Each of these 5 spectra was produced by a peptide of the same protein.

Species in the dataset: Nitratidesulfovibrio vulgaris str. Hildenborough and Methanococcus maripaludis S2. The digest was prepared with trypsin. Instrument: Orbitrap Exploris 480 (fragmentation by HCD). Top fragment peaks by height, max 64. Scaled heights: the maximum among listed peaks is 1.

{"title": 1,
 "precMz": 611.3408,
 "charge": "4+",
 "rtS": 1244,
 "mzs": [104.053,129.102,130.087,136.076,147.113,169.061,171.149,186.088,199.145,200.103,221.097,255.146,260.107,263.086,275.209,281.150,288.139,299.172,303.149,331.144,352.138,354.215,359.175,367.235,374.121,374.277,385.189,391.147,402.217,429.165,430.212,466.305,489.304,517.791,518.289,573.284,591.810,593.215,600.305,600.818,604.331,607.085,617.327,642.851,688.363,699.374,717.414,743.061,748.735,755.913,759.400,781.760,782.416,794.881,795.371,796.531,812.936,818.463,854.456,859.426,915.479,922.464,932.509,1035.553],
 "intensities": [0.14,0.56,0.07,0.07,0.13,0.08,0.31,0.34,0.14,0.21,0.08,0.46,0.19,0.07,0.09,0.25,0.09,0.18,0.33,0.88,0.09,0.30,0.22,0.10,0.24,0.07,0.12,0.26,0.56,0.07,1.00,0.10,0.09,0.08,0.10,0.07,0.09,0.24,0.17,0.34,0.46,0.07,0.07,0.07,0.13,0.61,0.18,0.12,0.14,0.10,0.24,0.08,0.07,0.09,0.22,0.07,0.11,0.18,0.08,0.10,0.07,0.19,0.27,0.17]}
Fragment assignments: 147.113 [y1+]; 275.209 [y2+]; 374.277 [y3+]; 489.304 [y4+]; 604.331 [y5+]; 717.414 [y6+]; 818.463 [y7+]; 932.509 [y8+]; 748.735 [y19+++]; 781.760 [y20+++]; 199.145 [b2+]; 699.374 [b12++]; 755.913 [b13++]; 812.936 [b14++]; 129.102 [y1-H2O+]; 130.087 [y1-NH3+]; 915.479 [y8-NH3+]; 354.215 [b6-H2O++]; 854.456 [b15-H2O++]; 171.149 [a2+]; 607.085 [parent-NH3++++]
Matches:
1. VVQIREDKSINDINTLDDVKK, very high, 99%
Looks chimeric with: GQLYAAIENNK/2 at m/z 610.82, with 186.088 [b2+]; 299.172 [b3+]; 617.327 [y5+]; 688.363 [y6+]; 759.400 [y7+]; 922.464 [y8+]; 1035.553 [y9+]

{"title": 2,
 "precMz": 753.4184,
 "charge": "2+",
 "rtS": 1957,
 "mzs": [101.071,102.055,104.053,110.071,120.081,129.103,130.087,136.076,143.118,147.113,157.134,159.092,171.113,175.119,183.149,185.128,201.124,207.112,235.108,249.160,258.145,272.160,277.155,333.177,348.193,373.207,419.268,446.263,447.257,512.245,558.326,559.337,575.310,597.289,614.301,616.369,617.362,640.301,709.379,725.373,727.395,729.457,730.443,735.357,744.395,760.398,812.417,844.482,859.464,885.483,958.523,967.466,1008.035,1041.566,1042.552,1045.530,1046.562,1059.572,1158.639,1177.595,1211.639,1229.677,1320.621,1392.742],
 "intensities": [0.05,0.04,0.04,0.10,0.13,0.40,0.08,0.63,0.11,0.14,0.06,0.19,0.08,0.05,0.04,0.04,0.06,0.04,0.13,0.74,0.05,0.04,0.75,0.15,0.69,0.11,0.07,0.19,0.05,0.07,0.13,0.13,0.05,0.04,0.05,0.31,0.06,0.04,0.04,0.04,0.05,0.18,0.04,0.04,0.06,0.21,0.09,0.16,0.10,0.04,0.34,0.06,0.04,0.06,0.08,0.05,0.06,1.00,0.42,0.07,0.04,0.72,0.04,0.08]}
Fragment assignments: 147.113 [y1+]; 333.177 [y3+]; 446.263 [y4+]; 616.369 [y6+]; 729.457 [y7+]; 844.482 [y8+]; 958.523 [y9+]; 1059.572 [y10+]; 1158.639 [y11+]; 1229.677 [y12+]; 1392.742 [y13+]; 277.155 [b2+]; 348.193 [b3+]; 447.257 [b4+]; 129.103 [y1-H2O+]; 130.087 [y1-NH3+]; 258.145 [y2-H2O+]; 1041.566 [y10-H2O+]; 1042.552 [b10-H2O+]; 249.160 [a2+]; 419.268 [a4+]; 143.118 [int AV-CO]; 171.113 [int AV]; 201.124 [int VT]; 207.112 [int YA-CO]; 235.108 [int YA]; 272.160 [int AVT]; 102.055 [immonium E]; 136.076 [immonium Y]
Matches:
1. IYAVTNDIGLLGEK, very high, 99%

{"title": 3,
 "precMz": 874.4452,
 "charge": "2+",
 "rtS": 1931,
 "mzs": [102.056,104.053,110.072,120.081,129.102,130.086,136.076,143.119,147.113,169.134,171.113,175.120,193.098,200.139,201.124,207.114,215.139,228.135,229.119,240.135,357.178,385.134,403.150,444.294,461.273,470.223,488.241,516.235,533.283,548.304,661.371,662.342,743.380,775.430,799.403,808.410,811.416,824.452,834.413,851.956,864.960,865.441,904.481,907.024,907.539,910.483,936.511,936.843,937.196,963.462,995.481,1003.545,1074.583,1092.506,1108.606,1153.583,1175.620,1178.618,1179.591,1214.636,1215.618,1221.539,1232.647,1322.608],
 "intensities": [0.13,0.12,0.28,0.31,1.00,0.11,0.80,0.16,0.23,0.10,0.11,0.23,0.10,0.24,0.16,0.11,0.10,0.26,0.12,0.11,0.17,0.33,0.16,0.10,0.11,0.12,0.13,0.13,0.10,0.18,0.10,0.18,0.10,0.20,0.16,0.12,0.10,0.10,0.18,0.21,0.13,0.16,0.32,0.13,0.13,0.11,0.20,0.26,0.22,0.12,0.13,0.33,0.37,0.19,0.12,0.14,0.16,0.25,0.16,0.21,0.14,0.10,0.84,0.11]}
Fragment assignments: 147.113 [y1+]; 461.273 [y4+]; 548.304 [y5+]; 775.430 [y7+]; 904.481 [y8+]; 1003.545 [y9+]; 1074.583 [y10+]; 1175.620 [y11+]; 1232.647 [y12+]; 403.150 [b4+]; 516.235 [b5+]; 129.102 [y1-H2O+]; 130.086 [y1-NH3+]; 1214.636 [y12-H2O+]; 1215.618 [y12-NH3+]; 385.134 [b4-H2O+]; 102.056 [a1+]; 865.441 [parent-H2O++]; 357.178 [int ENL]
Matches:
1. ETGDIGTAVENLSSNIK, very high, 99%

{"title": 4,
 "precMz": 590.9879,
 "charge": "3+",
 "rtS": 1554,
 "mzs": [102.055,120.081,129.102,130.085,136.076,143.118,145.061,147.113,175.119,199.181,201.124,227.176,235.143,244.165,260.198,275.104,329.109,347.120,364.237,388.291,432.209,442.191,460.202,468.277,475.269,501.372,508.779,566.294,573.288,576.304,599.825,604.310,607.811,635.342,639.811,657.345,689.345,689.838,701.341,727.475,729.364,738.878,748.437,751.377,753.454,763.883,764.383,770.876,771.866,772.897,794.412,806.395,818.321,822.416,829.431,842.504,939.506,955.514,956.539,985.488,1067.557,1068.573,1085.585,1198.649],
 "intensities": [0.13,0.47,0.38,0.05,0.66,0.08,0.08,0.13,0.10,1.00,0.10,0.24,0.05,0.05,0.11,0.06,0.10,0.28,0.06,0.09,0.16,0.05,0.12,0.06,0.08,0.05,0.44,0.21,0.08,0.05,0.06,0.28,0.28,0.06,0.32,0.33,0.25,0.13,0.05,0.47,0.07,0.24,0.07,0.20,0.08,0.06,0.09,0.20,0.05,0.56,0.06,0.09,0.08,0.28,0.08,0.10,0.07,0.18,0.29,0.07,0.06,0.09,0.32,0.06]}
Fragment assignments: 147.113 [y1+]; 260.198 [y2+]; 388.291 [y3+]; 501.372 [y4+]; 727.475 [y6+]; 364.237 [y6++]; 842.504 [y7+]; 956.539 [y8+]; 1085.585 [y9+]; 1198.649 [y10+]; 657.345 [y11++]; 729.364 [y13++]; 772.897 [y14++]; 829.431 [y15++]; 227.176 [b2+]; 573.288 [b6+]; 129.102 [y1-H2O+]; 130.085 [y1-NH3+]; 939.506 [y8-NH3+]; 1067.557 [y9-H2O+]; 1068.573 [y9-NH3+]; 763.883 [y14-H2O++]; 764.383 [y14-NH3++]; 199.181 [a2+]; 347.120 [int SGSD]; 468.277 [int PELK]; 102.055 [immonium E]
Matches:
1. LISGSDIENDPELKLK, very high, 99%

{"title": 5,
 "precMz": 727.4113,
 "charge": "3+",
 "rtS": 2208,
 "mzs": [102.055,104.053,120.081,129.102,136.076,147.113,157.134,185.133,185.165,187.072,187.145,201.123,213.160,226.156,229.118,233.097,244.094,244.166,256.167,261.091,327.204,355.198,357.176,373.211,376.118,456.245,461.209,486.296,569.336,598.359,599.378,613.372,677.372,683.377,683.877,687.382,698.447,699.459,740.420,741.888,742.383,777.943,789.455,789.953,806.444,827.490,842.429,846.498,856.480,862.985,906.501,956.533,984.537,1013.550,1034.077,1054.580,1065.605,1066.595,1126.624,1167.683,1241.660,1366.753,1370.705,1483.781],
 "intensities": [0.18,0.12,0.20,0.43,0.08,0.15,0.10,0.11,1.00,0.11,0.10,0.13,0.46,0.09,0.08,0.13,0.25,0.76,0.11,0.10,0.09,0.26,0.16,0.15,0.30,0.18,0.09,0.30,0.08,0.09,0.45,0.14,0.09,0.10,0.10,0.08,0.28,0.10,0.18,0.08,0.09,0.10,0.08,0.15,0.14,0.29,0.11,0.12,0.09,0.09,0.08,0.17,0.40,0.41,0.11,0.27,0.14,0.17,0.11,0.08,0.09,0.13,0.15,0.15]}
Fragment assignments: 147.113 [y1+]; 244.166 [y2+]; 373.211 [y3+]; 486.296 [y4+]; 599.378 [y5+]; 698.447 [y6+]; 827.490 [y7+]; 956.533 [y8+]; 1013.550 [y9+]; 1126.624 [y10+]; 1241.660 [y11+]; 1370.705 [y12+]; 1483.781 [y13+]; 806.444 [y14++]; 862.985 [y15++]; 984.537 [y17++]; 1034.077 [y18++]; 213.160 [b2+]; 327.204 [b3+]; 456.245 [b4+]; 569.336 [b5+]; 1054.580 [b9+]; 1167.683 [b10+]; 677.372 [b12++]; 741.888 [b13++]; 129.102 [y1-H2O+]; 226.156 [y2-H2O+]; 355.198 [y3-H2O+]; 185.165 [a2+]; 187.072 [int GE]; 201.123 [int DL-CO]; 229.118 [int DL]; 244.094 [int NE]; 357.176 [int NEI]; 102.055 [immonium E]; 742.383 [b13++ M+1]
Matches:
1. IVNEIKIEDLGEEVILEPK, very high, 99%

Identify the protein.
DNA ligase (lig, Q6LYM1, Methanococcus maripaludis).

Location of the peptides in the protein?
ETGDIGTAVENLSSNIK (89-105), IYAVTNDIGLLGEK (192-205), LISGSDIENDPELKLK (206-221), IVNEIKIEDLGEEVILEPK (499-517), VVQIREDKSINDINTLDDVKK (544-564).

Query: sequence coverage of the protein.
In residues: 87 of 573, or 15%.